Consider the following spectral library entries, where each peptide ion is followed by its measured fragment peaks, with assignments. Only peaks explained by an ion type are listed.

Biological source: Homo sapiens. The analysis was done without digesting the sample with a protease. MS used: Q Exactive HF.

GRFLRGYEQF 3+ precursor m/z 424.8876
1107.570(0.453) "b9"
1090.546(0.156) "b9-NH3"
1079.575(0.404) "a9"
979.513(1.000) "b8"
961.501(0.377) "b8-H2O"
951.516(0.558) "a8"
850.469(0.859) "b7"
833.443(0.047) "b7-NH3"
822.474(0.547) "a7"
687.405(0.122) "b6"
630.385(0.038) "b5"
277.119(0.057) "y2-NH3"
197.104(0.032) "b2-NH3"
166.087(0.258) "y1"
136.076(0.040) "Y immonium"
120.081(0.546) "F immonium"
102.055(0.027) "E immonium"
101.072(0.044) "Q immonium"
Confidence: very high, 99%

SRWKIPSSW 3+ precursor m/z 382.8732
671.398(0.473) "b5"
653.388(0.207) "b5-H2O"
643.405(0.453) "a5"
558.315(0.405) "b4"
244.141(0.077) "b2"
227.114(0.071) "b2-NH3"
205.097(0.312) "y1"
187.087(0.065) "y1-H2O"
159.092(0.573) "W immonium"
86.097(1.000) "L/I immonium"
84.081(0.053) "K-NH3 immonium"
Confidence: very high, 99%

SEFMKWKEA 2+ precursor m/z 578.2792
1155.551(0.476) "p"
939.479(0.963) "y7"
809.365(0.195) "b6"
792.407(0.268) "y6"
661.369(0.363) "y5"
593.292(0.148) "FMKW internal"
533.273(0.190) "y4"
515.263(0.221) "y4-H2O"
364.151(0.467) "b3"
347.194(0.136) "y3"
315.182(0.153) "KW internal"
217.082(1.000) "b2"
201.087(0.438) "y2-H2O"
189.087(0.729) "a2"
120.081(0.528) "F immonium"
84.082(0.155) "K-NH3 immonium"
Confidence: very high, 99%